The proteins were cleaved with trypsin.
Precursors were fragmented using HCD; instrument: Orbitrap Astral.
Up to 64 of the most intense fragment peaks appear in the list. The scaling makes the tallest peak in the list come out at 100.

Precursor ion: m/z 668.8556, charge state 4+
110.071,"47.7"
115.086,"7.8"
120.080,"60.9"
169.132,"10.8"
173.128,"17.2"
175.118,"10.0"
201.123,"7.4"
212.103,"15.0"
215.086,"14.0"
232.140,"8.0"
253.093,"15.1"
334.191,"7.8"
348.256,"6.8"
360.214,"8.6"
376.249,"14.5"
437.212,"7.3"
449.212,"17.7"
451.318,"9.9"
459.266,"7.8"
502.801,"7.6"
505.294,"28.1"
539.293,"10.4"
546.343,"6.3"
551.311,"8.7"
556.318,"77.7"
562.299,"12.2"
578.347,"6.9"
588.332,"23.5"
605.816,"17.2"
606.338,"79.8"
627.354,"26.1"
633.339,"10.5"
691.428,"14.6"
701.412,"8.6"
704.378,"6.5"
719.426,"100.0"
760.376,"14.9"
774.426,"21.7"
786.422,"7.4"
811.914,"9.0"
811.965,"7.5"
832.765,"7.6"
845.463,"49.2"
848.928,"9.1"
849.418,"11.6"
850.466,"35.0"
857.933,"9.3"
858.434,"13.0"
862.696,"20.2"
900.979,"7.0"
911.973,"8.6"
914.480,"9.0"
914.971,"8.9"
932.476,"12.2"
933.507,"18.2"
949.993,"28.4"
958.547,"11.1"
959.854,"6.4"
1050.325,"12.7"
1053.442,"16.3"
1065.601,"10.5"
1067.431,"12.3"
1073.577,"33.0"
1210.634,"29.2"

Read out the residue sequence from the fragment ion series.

Precursor m/z 668.8556, charge 4+, neutral mass 2671.393 Da.

y ions read from the C-terminal end; the starting point is water plus a proton (19.018):
y1 175.118: +156.100 = R
y2 232.140: +57.022 = G
y4 459.266: +227.126 = tentatively A + R, or L/I + N, or Q + V, order unknown
y5 556.318: +97.052 = P
y6 627.354: +71.036 = A
y7 774.426: +147.072 = F
y8 845.463: +71.037 = A
y9 958.547: +113.084 = L/I
y10 1073.577: +115.030 = D
y11 1210.634: +137.057 = H
Final y -> MH+: 1461.77 = a gap (residues unknown)

Stepping through the b ions from the N-terminus, beginning from a proton (1.007):
b1 376.249: +375.242 = A with the terminal +304.21
b2 505.294: +129.045 = E
b3 606.338: +101.044 = T
b4 719.426: +113.088 = L/I
b5 850.466: +131.040 = M

b 850.466 plus y 1210.634 differs from the neutral mass plus two protons by 612.31 = a gap (residues unknown)

From these steps alone: (tmtpro)-AETLM{612.31}HDLAFAP{227.126}GR. L stands for leucine or isoleucine, which have the same mass.

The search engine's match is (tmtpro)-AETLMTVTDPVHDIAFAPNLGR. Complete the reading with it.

612.31 = TVTDPV (calculated 612.312)
227.126 = NL (calculated 227.127)
Its calculated mass is 2671.396 Da, and the precursor gives 2671.393.

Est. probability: 99%
Annotation: 110.071 [imm(H)]; 120.080 [imm(F)]; 173.128 [internal TV-CO]; 175.118 [y1]; 201.123 [internal TV]; 212.103 [internal PN]; 232.140 [y2]; 253.093 [internal HD]; 348.256 [a1]; 376.249 [b1]; 437.212 [internal HDIA]; 449.212 [internal DPVH]; 459.266 [y4]; 505.294 [b2]; 539.293 [y5-NH3]; 556.318 [y5]; 562.299 [internal PVHDI]; 578.347 [a3]; 588.332 [b3-H2O]; 605.816 [y11^2]; 606.338 [b3]; 627.354 [y6]; 691.428 [a4]; 701.412 [b4-H2O]; 719.426 [b4]; 774.426 [y7]; 811.914 [y15^2]; 845.463 [y8]; 848.928 [b13-H2O^2]; 850.466 [b5]; 857.933 [b13^2]; 858.434 [b13^2 M+1]; 911.973 [y17^2]; 914.480 [b14^2]; 933.507 [b6-H2O]; 949.993 [b15^2]; 958.547 [y9]; 1073.577 [y10]; 1210.634 [y11]